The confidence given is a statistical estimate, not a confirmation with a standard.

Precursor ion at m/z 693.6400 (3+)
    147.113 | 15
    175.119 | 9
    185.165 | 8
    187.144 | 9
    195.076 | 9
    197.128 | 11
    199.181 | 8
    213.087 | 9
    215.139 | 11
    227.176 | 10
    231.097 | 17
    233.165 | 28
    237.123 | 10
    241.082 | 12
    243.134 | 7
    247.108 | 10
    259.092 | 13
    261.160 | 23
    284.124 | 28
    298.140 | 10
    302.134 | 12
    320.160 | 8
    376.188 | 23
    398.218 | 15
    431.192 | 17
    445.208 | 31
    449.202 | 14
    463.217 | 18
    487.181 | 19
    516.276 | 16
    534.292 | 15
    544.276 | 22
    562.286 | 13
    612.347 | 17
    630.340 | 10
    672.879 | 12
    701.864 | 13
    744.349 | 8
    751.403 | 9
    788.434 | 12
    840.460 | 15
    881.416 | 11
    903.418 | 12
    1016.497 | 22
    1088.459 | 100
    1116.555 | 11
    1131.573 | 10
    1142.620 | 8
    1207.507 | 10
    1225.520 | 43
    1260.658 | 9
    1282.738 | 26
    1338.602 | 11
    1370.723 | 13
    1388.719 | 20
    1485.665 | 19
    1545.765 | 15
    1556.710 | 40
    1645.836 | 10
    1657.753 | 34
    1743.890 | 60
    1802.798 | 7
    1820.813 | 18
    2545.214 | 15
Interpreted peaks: y1 = 147.113; a2 = 231.097; b2-H2O = 241.082; b2 = 259.092; int TAF = 320.160; int FLH = 398.218; y8 = 1088.459; y9-H2O = 1207.507; y9 = 1225.520; y10 = 1338.602; y11 = 1485.665; y12 = 1556.710; y13 = 1657.753; y14-H2O = 1802.798; y14 = 1820.813
Possible sequences:
1. EEYTAFLHPEEYEYMK (0.99)
Modified residues: none
Molecular formula: C96H131N19O31S
Share of listed intensity explained: 33%
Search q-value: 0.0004
Measured neutral mass: 2077.898 Da
Order not fixed by the main ion series: P9-M15

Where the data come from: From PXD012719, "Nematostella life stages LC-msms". The sample was sourced from Nematostella vectensis. The digest was prepared with trypsin. Recorded on Q Exactive. Where isotope peaks gave a fragment's charge, it was converted to its singly charged m/z.